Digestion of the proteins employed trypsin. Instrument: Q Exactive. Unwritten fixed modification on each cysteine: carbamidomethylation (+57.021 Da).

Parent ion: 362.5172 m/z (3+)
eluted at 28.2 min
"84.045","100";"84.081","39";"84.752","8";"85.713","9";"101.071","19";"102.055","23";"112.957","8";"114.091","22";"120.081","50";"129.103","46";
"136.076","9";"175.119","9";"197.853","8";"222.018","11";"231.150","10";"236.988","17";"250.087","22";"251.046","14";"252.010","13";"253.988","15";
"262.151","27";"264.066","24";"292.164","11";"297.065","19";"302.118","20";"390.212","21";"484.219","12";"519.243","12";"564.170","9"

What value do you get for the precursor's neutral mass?
1084.530 Da, obtained as 3 × (m/z − 1.00728).

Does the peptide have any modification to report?
No modification to report.

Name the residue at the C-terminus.
Arginine, symbol R.

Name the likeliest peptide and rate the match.
#1 KYFQEQSR (0.99)

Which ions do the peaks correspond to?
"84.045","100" [imm(E-H2O)];"84.081","39" [imm(K-NH3)];"84.752","8" [none];"85.713","9" [none];"101.071","19" [imm(Q)];"102.055","23" [imm(E)];"112.957","8" [none];"114.091","22" [none];"120.081","50" [imm(F)];"129.103","46" [none];
"136.076","9" [imm(Y)];"175.119","9" [y1];"197.853","8" [none];"222.018","11" [none];"231.150","10" [none];"236.988","17" [none];"250.087","22" [none];"251.046","14" [none];"252.010","13" [none];"253.988","15" [none];
"262.151","27" [y2];"264.066","24" [none];"292.164","11" [b2];"297.065","19" [none];"302.118","20" [none];"390.212","21" [y3];"484.219","12" [none];"519.243","12" [y4];"564.170","9" [none]

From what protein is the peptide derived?
Large ribosomal subunit protein uL30m (CHLRE_05g234659v5, A0A2K3DSP9), residues 169 to 176.

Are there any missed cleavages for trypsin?
Yes: after K1 (1 in all).

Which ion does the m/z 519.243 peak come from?
Ion: y4. m/z: 519.243. Corresponds to the last 4 residues (EQSR), charge 1+.